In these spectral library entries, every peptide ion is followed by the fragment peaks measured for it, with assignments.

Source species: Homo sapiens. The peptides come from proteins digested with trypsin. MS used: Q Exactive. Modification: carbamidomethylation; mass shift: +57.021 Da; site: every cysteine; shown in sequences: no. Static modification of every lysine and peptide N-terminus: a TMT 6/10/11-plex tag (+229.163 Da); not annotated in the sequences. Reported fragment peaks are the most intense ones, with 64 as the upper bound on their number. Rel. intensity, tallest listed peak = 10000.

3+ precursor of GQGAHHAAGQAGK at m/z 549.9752
[102.932,552]
[108.449,456]
[110.071,5029] [immonium H]
[110.785,498]
[134.254,564]
[147.062,628]
[163.057,784]
[170.753,694]
[171.044,824]
[178.247,10000]
[183.915,681]
[199.904,842]
[230.170,1747] [intact tag]
[245.181,1842]
[262.207,2673]
[263.929,746]
[306.199,790]
[326.672,838]
[345.339,897]
[395.219,1196]
[409.216,1505] [b6(2+)]
[433.296,2118] [y2]
[445.239,891]
[452.725,1026]
[480.253,928] [b8(2+)]
[504.335,1331] [y3]
[540.301,1152]
[543.309,2147] [b4]
[646.776,872]
[652.372,1655] [a5]
[680.367,3882] [b5]
[689.413,1342] [y5]
[734.493,920]
[760.450,1410] [y6]
[831.487,1891] [y7]
[1358.152,983]
Match confidence: firm

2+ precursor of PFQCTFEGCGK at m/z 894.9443
[101.096,200]
[110.066,224]
[120.076,377]
[132.136,153]
[167.085,319]
[173.141,292]
[175.148,205]
[176.160,913]
[178.246,930]
[186.153,490]
[188.160,1387]
[217.134,147]
[221.128,133]
[229.167,163]
[230.170,10000] [intact tag]
[245.128,140]
[248.181,630]
[327.224,146] [b1]
[343.236,191]
[373.188,264]
[376.276,1189] [y1]
[396.256,368]
[416.250,147]
[424.251,417]
[433.298,991] [y2]
[435.764,257]
[446.297,1234] [a2]
[449.765,131]
[474.292,1194] [b2]
[490.320,273]
[511.284,267]
[515.317,133]
[561.357,259]
[574.356,842] [a3]
[593.329,490] [y3]
[602.351,1160] [b3]
[612.330,312]
[619.375,152]
[650.351,1761] [y4]
[671.371,283]
[707.407,128]
[734.389,903] [a4]
[761.384,237] [y5-H2O]
[762.381,788] [b4]
[779.394,779] [y5]
[819.406,153]
[835.436,609] [a5]
[845.416,204] [b5-H2O]
[863.432,894] [b5]
[872.481,171]
[905.518,152]
[926.464,735] [y6]
[982.505,536] [a6]
[1010.497,470] [b6]
[1027.512,564] [y7]
[1111.551,350] [a7]
[1115.570,162]
[1139.544,582] [b7]
[1187.543,492] [y8]
[1196.563,232] [b8]
[1315.600,215] [y9]
[1328.583,142]
[1631.769,282]
[1632.744,142]
Match confidence: firm

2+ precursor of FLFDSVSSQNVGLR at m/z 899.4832
[110.072,1421]
[112.080,229]
[115.079,250]
[116.063,218]
[120.081,935] [immonium F]
[132.133,618]
[136.066,719]
[141.091,171]
[158.081,716]
[159.122,198]
[173.137,281]
[175.119,1863] [y1]
[176.160,1159]
[186.146,232]
[188.159,1348]
[230.170,10000] [intact tag]
[243.133,240]
[248.180,970]
[266.693,233]
[273.212,355]
[301.243,351]
[315.257,194]
[329.238,598]
[333.216,211]
[345.194,1328]
[349.242,1293] [a1]
[361.211,801]
[376.276,1987]
[377.238,2539] [b1]
[416.234,338]
[418.232,232]
[462.323,257] [a2]
[490.321,1218] [b2]
[499.345,287]
[532.376,296]
[548.322,368]
[564.308,232]
[637.391,241] [b3]
[677.392,313]
[745.375,775]
[752.426,1185]
[786.470,341]
[821.439,312] [b5-H2O]
[839.449,732] [b5]
[851.481,192]
[858.458,628]
[860.458,228] [y8]
[878.156,230]
[878.470,219]
[934.529,247]
[938.509,356] [b6]
[971.546,309]
[1025.568,216]
[1046.552,1749] [y10]
[1091.663,669]
[1122.536,209]
[1161.585,561] [y11]
[1290.610,180]
[1308.652,825] [y12]
[1418.774,209]
[1421.740,636] [y13]
[1469.640,192]
[1569.783,272]
[1639.845,1113]
Match confidence: good